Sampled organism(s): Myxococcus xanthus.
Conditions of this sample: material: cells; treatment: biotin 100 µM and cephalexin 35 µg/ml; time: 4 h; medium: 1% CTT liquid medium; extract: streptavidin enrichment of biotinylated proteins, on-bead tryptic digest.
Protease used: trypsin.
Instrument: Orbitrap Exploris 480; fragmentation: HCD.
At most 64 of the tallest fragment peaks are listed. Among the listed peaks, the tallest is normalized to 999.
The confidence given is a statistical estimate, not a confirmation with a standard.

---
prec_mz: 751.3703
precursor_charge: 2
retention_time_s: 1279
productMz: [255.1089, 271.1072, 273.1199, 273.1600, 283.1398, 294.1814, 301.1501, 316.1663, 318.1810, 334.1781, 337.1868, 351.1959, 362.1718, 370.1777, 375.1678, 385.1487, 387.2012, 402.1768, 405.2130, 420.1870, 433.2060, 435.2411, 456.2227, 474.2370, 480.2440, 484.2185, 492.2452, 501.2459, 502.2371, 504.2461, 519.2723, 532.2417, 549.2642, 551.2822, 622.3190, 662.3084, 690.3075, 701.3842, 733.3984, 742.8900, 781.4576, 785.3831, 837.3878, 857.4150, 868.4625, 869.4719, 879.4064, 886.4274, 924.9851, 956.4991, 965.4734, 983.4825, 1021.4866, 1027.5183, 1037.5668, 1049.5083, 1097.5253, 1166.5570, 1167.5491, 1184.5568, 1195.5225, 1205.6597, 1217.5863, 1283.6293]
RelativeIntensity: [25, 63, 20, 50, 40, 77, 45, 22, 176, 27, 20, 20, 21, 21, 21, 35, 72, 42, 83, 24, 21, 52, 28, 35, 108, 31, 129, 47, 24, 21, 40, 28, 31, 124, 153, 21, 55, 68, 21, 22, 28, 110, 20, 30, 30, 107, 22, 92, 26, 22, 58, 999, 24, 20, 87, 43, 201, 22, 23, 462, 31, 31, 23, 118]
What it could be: {"AFVSNPTYAAGEFK": "99%"}
Elemental formula: C70H100N16O21
Theoretical neutral mass: 1500.7249 Da
Precursor error: +0.8 ppm
Intensity explained: 71%
Backbone bonds with an ion: 10 of 13
Peak labels: y(9) 983.48 | y(11) 1184.56 | y(10) 1097.53 | b(3) 318.18 | y(6) 622.32 | y(9)^2+ 492.25 | y(5) 551.28 | y(12) 1283.63 | y(7) 785.38 | y(4) 480.24 | y(8) 886.43 | b(4) 405.21 | y(2) 294.18 | b(4)-H2O 387.20 | y(9)-H2O 965.47 | b(5)-H2O 501.25 | int(VSN) 301.15 | int(VSN-H2O) 283.14 | y(10)^2+ 549.26 | int(FVS) 334.18 | y(11)-H2O 1166.56 | int(FVS-H2O) 316.17 | int(PTYA) 433.21 | int(PTY) 362.17 | int(PTYAA) 504.25